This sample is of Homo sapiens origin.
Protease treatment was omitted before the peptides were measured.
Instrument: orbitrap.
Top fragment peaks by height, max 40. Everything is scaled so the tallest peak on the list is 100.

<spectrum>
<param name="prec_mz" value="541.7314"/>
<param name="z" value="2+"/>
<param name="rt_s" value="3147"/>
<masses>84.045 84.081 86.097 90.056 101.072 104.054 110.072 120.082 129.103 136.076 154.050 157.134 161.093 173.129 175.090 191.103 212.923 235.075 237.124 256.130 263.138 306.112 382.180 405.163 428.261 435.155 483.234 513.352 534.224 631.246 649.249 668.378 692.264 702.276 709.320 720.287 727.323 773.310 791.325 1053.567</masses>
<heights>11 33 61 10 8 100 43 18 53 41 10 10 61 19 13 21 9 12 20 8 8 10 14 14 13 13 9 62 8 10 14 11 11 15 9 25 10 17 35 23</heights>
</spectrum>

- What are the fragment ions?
  - y_1 +A, 90.06
- y_2 +A, 161.09
- b_2 +SM[+15.9949], 235.08
- b_3 +A, 306.11
- b_4 +E, 435.16
- b_5 +V, 534.22
- b_6 +D, 649.25
- b_7 +A, 720.29
- b_8 +A, 791.33
- b_6-18, 631.25
- b_7-18, 702.28
- b_8-64, 727.32
- b_8-18, 773.31
- imm E-18, 84.05
- imm M, 104.05

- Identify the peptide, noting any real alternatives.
  1) SM[+15.9949]AEVDAAMAA - 0.99

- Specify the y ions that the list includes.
  y1 and y2.

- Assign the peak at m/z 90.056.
  What appears at m/z 90.056 is y_1, namely the last residue (A), charge 1+.